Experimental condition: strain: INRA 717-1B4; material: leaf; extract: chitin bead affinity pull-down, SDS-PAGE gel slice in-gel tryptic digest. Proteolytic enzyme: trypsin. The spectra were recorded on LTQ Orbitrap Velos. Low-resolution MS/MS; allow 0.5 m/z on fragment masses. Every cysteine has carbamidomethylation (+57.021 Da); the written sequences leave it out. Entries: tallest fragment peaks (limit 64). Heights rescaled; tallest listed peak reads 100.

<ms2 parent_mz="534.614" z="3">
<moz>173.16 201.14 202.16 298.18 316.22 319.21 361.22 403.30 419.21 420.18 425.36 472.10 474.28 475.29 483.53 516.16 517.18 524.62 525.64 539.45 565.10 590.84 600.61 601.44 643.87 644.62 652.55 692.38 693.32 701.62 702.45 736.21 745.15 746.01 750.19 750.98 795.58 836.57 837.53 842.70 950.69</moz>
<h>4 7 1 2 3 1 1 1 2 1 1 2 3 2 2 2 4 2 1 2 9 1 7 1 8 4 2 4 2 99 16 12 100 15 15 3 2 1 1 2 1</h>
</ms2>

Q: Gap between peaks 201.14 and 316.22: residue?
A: The match is aspartate (D): gap 115.08, residue mass 115.03.

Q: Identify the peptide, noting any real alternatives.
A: ISDSAYEIALNHIR [99%]

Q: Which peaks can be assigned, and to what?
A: a2 173.16 | b2 201.14 | b3 316.22 | b5 474.28 | y9^2 565.10 | y10^2 600.61 | y11^2 643.87 | y5 652.55 | y12-H2O^2 692.38 | y12^2 701.62 | y13-H2O^2 736.21 | y13^2 745.15

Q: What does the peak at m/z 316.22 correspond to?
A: Peak at m/z 316.22, assigned b3: the first 3 residues (ISD), charge 1+.

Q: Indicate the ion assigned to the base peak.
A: That peak, m/z 745.15, is y13^2: the last 13 residues (SDSAYEIALNHIR), charge 2+.

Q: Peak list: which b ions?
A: b2, b3 and b5.